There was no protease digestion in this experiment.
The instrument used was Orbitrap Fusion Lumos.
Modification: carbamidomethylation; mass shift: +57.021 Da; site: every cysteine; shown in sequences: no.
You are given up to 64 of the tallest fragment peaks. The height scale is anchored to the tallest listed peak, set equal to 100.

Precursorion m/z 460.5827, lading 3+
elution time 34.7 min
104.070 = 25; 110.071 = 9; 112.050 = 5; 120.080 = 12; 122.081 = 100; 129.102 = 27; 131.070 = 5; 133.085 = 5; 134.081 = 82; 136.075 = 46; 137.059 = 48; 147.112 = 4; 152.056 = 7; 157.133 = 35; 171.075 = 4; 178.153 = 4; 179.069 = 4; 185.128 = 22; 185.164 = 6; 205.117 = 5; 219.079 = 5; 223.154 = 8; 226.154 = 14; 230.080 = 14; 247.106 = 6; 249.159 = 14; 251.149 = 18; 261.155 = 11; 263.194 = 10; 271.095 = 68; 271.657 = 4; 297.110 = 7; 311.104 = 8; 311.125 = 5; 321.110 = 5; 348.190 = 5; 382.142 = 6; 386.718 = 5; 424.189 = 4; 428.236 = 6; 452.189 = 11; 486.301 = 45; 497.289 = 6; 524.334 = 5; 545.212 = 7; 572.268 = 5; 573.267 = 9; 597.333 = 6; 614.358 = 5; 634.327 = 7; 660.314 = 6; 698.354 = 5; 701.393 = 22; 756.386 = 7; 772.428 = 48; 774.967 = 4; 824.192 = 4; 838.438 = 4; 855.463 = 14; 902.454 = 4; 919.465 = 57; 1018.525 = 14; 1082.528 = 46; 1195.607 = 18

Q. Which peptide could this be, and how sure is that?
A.
1. IALYM(ox)ASQPKNK	0.99

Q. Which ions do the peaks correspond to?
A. y(1) 147.112 | y(2) 261.155 | y(4) 486.301 | y(5) 614.358 | y(6) 701.393 | y(7) 772.428 | y(7)^2 386.718 | y(8) 919.465 | y(9) 1082.528 | y(10) 1195.607 | b(2) 185.128 | y(1)-H2O 129.102 | y(5)-NH3 597.333 | y(8)-CH4SO 855.463 | y(9)-CH4SO 1018.525 | a(2) 157.133 | internal ALY 348.190 | internal YM(ox)A 382.142 | internal LYM(ox) 424.189 | imm(Y) 136.075

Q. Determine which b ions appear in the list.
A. b2.

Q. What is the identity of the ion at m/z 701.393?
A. The ion observed at m/z 701.393 is y(6). It represents the last 6 residues (SQPKNK), charge 1+.

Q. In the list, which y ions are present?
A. y1, y2, y4, y5, y6, y7, y8, y9 and y10.